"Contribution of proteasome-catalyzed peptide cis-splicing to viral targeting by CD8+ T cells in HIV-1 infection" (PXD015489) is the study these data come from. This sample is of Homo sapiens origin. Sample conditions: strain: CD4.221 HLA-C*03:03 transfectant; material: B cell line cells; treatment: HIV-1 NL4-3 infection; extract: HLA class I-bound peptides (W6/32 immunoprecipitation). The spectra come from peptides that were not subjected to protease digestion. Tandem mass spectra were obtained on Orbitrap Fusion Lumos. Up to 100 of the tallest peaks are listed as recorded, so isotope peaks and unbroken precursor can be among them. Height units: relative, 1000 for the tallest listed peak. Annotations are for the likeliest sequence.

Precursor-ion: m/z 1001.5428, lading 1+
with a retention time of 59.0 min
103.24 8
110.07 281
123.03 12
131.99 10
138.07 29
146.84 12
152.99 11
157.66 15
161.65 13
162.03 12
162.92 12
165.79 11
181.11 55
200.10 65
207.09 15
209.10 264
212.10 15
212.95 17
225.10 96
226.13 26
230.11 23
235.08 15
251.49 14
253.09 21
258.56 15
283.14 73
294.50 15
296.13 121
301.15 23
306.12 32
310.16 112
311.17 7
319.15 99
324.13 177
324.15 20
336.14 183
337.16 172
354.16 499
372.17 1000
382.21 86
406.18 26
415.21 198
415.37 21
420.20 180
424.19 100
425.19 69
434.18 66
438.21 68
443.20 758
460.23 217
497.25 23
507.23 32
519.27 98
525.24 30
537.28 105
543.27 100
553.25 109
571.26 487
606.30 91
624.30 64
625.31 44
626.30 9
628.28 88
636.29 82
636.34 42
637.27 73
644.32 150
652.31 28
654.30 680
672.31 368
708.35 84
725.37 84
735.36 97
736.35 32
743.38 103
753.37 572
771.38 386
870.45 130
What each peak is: b(3) (372.17) | b(4) (443.20) | b(5) (571.26) | b(6) (672.31) | b(7) (771.38) | b(8) (870.45) | b(5)-H2O (553.25) | b(6)-H2O (654.30) | b(7)-H2O (753.37) | a(4) (415.21) | a(5) (543.27) | a(6) (644.32) | a(7) (743.38) | int HA-CO (181.11) | int AQ (200.10) | int SH-H2O (207.09) | int HA (209.10) | int QT-H2O (212.10) | int SH (225.10) | int QT (230.11) | int AQT-H2O (283.14) | int SHA (296.13) | int AQT (301.15) | int HAQ (337.16) | int HAQT (438.21) | imm. H (110.07)
Interpretation: FSHAQTVVL
Confidence: 99%
Modified residues: none; Theoretical neutral mass: 1000.5342 Da; Mass error: +1.3 ppm; Intensity explained: 66%; Bonds covered: 6 of 8; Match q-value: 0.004; Neutral mass: 1000.536 Da; Stretches of unproven order: F1-H3